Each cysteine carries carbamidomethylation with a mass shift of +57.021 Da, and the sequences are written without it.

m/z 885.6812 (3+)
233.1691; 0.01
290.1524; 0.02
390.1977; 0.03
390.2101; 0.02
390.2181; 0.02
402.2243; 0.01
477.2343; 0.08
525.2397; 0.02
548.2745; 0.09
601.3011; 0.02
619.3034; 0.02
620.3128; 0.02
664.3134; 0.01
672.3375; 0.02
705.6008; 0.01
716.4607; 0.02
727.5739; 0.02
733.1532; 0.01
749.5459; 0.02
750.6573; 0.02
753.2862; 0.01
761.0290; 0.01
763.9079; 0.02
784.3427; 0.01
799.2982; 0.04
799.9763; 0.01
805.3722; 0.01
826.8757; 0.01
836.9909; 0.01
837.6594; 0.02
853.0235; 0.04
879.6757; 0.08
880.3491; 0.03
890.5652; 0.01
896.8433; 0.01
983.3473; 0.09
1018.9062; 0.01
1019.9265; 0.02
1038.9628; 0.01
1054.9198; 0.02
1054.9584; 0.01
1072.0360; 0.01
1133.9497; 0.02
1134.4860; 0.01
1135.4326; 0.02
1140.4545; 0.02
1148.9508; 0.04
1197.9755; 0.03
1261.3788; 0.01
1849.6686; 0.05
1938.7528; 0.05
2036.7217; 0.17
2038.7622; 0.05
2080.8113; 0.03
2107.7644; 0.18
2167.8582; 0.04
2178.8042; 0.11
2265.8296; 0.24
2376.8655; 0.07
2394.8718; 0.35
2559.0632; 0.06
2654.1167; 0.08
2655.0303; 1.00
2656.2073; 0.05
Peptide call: FLESAAADFS(ph)DEDEDDDVDGREK
ID confidence: highly likely
Also possible: none found
Modifications: phosphorylation on S10
Formula: C106H156N27O51P
Calculated mass: 2654.0181 Da
Share of listed intensity explained: 74%
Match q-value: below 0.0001
Protein: Striatin (STRN, O43815)
Residues: 236-258
Organism: Homo sapiens
Neutral mass: 2654.022 Da
Order taken from the database: F1-L2, F9-K23
Labelled peaks: 390.20 is b3, 477.23 is b4, 548.27 is b5, 601.30 is b6-H2O, 619.30 is b6, 672.34 is b7-H2O, 805.37 is b8, 853.02 is parent-H3PO4 3+, 879.68 is parent-H2O 3+, 983.35 is y16 2+, 1148.95 is y21-H3PO4 2+, 1938.75 is y17-H3PO4, 2036.72 is y17, 2080.81 is y19-H3PO4, 2107.76 is y18, 2167.86 is y20-H3PO4, 2178.80 is y19, 2265.83 is y20, 2376.87 is y21-H2O, 2394.87 is y21, 2655.03 is parent

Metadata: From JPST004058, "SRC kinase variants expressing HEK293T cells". Derived from Homo sapiens. Recorded for this sample: strain: HEK293T; material: cell lysate; extract: TiO2 phosphopeptide enrichment. For digestion, trypsin was used.